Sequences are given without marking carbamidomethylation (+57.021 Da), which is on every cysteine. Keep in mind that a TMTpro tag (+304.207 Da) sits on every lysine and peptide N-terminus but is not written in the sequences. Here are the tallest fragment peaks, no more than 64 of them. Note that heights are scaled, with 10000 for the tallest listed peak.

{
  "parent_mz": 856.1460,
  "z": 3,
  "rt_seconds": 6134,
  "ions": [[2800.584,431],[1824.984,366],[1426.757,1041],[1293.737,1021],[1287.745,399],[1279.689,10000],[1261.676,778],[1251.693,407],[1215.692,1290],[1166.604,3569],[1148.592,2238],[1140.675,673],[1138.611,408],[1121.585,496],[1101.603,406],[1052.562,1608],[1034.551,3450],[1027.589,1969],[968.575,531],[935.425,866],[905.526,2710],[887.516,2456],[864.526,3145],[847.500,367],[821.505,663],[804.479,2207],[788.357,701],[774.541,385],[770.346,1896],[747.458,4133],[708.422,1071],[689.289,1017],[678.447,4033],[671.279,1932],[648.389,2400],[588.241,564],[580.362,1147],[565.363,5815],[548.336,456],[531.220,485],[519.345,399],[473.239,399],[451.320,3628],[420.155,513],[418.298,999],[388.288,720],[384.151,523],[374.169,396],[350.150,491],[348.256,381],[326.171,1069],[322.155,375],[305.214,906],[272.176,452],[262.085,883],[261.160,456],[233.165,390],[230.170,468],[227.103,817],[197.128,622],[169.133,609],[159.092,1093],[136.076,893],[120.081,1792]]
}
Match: ITEVGTM(+15.99)NLFLYWINK (0.99)
Modified residues: oxidation on M7
Chemical formula: C108[13C]14H190N22[15N]4O31S
Monoisotopic mass: 2565.4162 Da
Explained intensity: 77%
Precursor neutral mass: 2565.416 Da
Fragment ions: immonium F = 120.081 | immonium Y = 136.076 | immonium W = 159.092 | int(LF-CO) = 233.165 | int(LF) = 261.160 | int(M(+15.99)N) = 262.085 | cleaved tag = 305.214 | int(YW-CO) = 322.155 | int(YW) = 350.150 | b1 = 418.298 | int(GTM(+15.99)N) = 420.155 | y1 = 451.320 | b2 = 519.345 | y2-NH3 = 548.336 | y2 = 565.363 | b3 = 648.389 | y3 = 678.447 | b4 = 747.458 | b5 = 804.479 | y4-NH3 = 847.500 | y4 = 864.526 | b6-H2O = 887.516 | b6 = 905.526 | y5 = 1027.589 | b7-H2O = 1034.551 | b7 = 1052.562 | a8 = 1138.611 | y6 = 1140.675 | b8-H2O = 1148.592 | b8 = 1166.604 | b9-CH4SO = 1215.692 | a9 = 1251.693 | b9-H2O = 1261.676 | b9 = 1279.689 | y7 = 1287.745 | b10 = 1426.757 | b13-CH4SO = 1824.984

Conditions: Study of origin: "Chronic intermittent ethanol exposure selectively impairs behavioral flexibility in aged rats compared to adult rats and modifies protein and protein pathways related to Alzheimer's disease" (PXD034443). The specimen is from Rattus norvegicus. Conditions of this sample: material: hippocampus; time: young adult (8 weeks old at start); tmt mix: ethanol gavage and water gavage rats; fraction: 22. Digest: trypsin. The mass spectrometer used for acquisition was Q Exactive HF.